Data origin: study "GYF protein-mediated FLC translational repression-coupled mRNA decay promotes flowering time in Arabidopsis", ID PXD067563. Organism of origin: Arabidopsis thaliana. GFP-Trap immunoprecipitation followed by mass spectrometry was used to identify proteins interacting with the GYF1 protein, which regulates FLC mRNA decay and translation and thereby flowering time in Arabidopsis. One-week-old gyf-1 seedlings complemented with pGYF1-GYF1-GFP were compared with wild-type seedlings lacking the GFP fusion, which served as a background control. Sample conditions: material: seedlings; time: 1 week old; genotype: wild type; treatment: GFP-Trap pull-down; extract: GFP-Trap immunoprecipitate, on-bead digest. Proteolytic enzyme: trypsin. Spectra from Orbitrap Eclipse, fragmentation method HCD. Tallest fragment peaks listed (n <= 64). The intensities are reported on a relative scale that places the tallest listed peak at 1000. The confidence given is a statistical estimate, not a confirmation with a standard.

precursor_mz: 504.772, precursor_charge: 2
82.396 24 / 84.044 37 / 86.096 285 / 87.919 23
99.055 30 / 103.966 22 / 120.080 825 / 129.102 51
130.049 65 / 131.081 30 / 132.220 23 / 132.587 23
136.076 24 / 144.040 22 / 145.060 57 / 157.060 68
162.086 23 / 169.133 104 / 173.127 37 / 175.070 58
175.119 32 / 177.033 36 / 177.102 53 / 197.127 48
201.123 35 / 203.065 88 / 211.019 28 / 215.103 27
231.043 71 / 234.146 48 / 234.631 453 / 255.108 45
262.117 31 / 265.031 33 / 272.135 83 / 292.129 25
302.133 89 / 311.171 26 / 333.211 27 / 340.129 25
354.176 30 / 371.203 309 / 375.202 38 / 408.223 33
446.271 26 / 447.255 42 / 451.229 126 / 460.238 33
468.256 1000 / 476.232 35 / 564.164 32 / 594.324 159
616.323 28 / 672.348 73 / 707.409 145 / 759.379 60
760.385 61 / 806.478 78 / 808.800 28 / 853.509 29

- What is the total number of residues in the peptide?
  Its length is 9 residues.

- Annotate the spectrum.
  y2+ +SK (234.146), y3+ +V (333.211), y4+ +N (447.255), y5+ +F (594.324), y6+ +I (707.409), y7+ +V (806.478), b2+ +SD (203.065), b3+ +V (302.133), y1-H2O+ (129.102), a2+ (175.070), int IFN (375.202), imm(L/I) (86.096), imm(F) (120.080)

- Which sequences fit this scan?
  SDVIFNVSK
Estimated probability: 99%

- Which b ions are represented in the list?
  b2 and b3.

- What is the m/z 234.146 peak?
  m/z 234.146 is due to y2+, that is, the last 2 residues (SK), charge 1+.

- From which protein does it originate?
  1-deoxy-D-xylulose-5-phosphate synthase, chloroplastic (DXS, Q38854), residues 103 to 111; the same sequence is also encoded elsewhere (other genes: 7).